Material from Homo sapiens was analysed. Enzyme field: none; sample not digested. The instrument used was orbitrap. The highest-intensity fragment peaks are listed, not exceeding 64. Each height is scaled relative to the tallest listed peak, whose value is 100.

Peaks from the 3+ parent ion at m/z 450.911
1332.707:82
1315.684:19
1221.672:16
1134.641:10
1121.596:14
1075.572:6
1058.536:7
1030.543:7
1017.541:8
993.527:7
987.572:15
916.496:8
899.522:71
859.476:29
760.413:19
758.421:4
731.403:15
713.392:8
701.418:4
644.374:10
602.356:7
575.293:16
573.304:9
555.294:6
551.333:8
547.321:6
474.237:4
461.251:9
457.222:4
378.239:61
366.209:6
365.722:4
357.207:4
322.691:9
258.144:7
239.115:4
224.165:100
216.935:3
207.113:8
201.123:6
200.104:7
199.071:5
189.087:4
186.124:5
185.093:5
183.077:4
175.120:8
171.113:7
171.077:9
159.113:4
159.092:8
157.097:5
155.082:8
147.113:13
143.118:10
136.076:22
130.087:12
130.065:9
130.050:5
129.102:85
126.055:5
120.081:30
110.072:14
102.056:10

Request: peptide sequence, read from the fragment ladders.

The precursor's neutral mass is 1349.711 Da, given m/z 450.911 and charge 3+.

y series (read from the C-terminus; start 19.018, water plus a proton):
y1 147.113: +128.095 = K
y3 461.251: +314.138 = a gap (could be Q + W, in either order)
y4 575.293: +114.042 = N
y6 760.413: +185.120 = a gap (could be G + K, in either order)
y7 859.476: +99.063 = V
y8 987.572: +128.096 = K
y9 1134.641: +147.069 = F
y10 1221.672: +87.031 = S
Going from the last y ion to the whole peptide (MH+): 129.05 = E

Reading, N- to C-terminus: ESFKV{185.120}N{314.138}K (unresolved stretches are given as masses).

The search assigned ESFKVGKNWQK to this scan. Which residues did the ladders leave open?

185.120: GK, 185.116 by calculation
314.138: WQ, 314.138 by calculation
Total: 1349.709 Da calculated, 1349.711 Da from the precursor.

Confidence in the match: 0.99
Peak annotations: {"a1": 102.056, "Imm-F": 120.081, "y1-H2O": 129.102, "y1-NH3": 130.087, "y1": 147.113, "Imm-W": 159.092, "a2": 189.087, "b2-H2O": 199.071, "y2-NH3": 258.144, "y3": 461.251, "b4-H2O": 474.237, "b5-H2O": 573.304, "y4": 575.293, "b7-H2O": 758.421, "y6": 760.413, "y7": 859.476, "y8": 987.572, "b9-H2O": 1058.536, "y9": 1134.641, "y10": 1221.672}